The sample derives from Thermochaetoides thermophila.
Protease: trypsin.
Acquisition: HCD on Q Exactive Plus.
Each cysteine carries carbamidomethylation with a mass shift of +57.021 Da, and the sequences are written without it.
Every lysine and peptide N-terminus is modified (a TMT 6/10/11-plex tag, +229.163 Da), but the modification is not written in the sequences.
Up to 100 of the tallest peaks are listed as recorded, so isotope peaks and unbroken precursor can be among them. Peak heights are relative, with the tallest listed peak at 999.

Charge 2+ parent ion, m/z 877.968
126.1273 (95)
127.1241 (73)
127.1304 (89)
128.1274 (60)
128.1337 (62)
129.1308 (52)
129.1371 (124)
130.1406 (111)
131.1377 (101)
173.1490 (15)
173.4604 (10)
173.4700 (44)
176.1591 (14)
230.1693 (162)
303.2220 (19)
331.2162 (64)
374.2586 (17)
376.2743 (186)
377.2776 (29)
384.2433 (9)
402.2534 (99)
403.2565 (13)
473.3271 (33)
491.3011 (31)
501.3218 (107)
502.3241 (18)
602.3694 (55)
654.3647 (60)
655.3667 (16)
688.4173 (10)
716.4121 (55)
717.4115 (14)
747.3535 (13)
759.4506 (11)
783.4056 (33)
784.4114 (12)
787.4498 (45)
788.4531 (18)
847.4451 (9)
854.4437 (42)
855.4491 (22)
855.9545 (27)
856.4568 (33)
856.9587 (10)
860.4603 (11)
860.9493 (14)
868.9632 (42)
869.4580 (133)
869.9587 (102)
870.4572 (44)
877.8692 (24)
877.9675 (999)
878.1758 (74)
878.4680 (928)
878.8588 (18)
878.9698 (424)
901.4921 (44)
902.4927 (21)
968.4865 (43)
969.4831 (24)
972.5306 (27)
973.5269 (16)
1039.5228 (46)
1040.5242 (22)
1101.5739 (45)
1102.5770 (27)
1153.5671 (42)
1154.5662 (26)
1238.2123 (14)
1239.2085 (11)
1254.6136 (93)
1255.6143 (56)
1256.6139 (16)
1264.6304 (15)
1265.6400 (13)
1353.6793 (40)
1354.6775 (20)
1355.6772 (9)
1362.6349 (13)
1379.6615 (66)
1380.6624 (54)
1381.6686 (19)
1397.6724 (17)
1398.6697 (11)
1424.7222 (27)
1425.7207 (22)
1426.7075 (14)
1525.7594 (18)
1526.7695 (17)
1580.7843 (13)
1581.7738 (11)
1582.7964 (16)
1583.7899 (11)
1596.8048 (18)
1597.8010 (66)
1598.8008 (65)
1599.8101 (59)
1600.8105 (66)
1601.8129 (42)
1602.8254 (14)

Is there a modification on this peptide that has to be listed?
No modification to report.

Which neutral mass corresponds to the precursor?
1753.921 Da; that is (m/z − 1.00728) times 2.

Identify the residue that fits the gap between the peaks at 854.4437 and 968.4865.
Measured gap 114.0428 versus residue mass 114.0429: a match to asparagine (N).

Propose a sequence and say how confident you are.
TAVTNANAEYDK
Est. probability: 0.99

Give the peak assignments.
126.1273 reporter, 127.1241 reporter, 127.1304 reporter, 128.1274 reporter, 128.1337 reporter, 129.1308 reporter, 129.1371 reporter, 130.1406 reporter, 131.1377 reporter, 230.1693 whole tag, 303.2220 a1+, 331.2162 b1+, 374.2586 a2+, 376.2743 y1+, 377.2776 y1+ iso1, 384.2433 b2-H2O+, 402.2534 b2+, 403.2565 b2+ iso1, 473.3271 a3+, 491.3011 y2+, 501.3218 b3+, 502.3241 b3+ iso1, 602.3694 b4+, 654.3647 y3+, 655.3667 y3+ iso1, 688.4173 a5+, 716.4121 b5+, 717.4115 b5+ iso1, 759.4506 a6+, 783.4056 y4+, 784.4114 y4+ iso1, 787.4498 b6+, 788.4531 b6+ iso1, 854.4437 y5+, 855.4491 y5+ iso1, 868.9632 p-H2O++, 869.4580 p-NH3++, 869.9587 p-NH3++ iso1, 870.4572 p-NH3++ iso2, 877.9675 p++, 878.4680 p++ iso1, 878.9698 p++ iso2, 901.4921 b7+, 902.4927 b7+ iso1, 968.4865 y6+, 969.4831 y6+ iso1, 972.5306 b8+, 973.5269 b8+ iso1, 1039.5228 y7+, 1040.5242 y7+ iso1, 1101.5739 b9+, 1102.5770 b9+ iso1, 1153.5671 y8+, 1154.5662 y8+ iso1, 1254.6136 y9+, 1255.6143 y9+ iso1, 1256.6139 y9+ iso2, 1264.6304 b10+, 1265.6400 b10+ iso1, 1353.6793 y10+, 1354.6775 y10+ iso1, 1355.6772 y10+ iso2, 1362.6349 b11-NH3+, 1379.6615 b11+, 1380.6624 b11+ iso1, 1381.6686 b11+ iso2, 1424.7222 y11+, 1425.7207 y11+ iso1

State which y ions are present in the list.
y1, y2, y3, y4, y5, y6, y7, y8, y9, y10 and y11.

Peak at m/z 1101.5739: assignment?
mz=1101.5739; ion=b9+; description=the first 9 residues (TAVTNANAE), charge 1+

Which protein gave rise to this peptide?
CID domain-containing protein (CTHT_0067800, G0SGW4, Chaetomium thermophilum), residues 175 to 186.